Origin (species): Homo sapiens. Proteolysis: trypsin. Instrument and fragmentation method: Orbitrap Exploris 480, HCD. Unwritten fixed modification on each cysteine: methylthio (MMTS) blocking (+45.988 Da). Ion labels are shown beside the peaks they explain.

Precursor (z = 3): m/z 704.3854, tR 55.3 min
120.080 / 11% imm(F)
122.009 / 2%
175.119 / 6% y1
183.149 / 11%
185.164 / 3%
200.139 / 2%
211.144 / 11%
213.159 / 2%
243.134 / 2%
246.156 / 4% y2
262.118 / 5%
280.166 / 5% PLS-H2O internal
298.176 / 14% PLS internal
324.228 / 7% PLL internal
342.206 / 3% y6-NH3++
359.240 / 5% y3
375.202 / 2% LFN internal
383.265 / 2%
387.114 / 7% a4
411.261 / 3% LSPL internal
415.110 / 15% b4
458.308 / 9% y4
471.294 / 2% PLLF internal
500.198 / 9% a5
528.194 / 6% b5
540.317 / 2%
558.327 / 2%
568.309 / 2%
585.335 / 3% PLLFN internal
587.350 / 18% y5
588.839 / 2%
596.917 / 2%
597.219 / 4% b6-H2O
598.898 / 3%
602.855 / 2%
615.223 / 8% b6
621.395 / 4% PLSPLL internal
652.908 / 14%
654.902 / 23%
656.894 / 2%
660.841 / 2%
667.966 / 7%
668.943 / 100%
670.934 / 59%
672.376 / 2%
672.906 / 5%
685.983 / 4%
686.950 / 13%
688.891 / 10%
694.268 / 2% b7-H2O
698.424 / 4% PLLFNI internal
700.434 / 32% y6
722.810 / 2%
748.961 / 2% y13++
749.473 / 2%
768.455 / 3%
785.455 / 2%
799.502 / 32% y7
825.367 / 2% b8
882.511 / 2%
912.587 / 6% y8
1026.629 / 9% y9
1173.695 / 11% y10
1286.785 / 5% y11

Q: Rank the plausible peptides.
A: (-17.03)-QGCPLSPLLFNIVLEVLAR
Chance of being right: 0.99

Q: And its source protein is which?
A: LINE-1 retrotransposable element ORF2 protein (O00370), residues 659 to 677.

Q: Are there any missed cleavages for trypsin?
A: None present.

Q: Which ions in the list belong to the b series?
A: b4, b5, b6 and b8.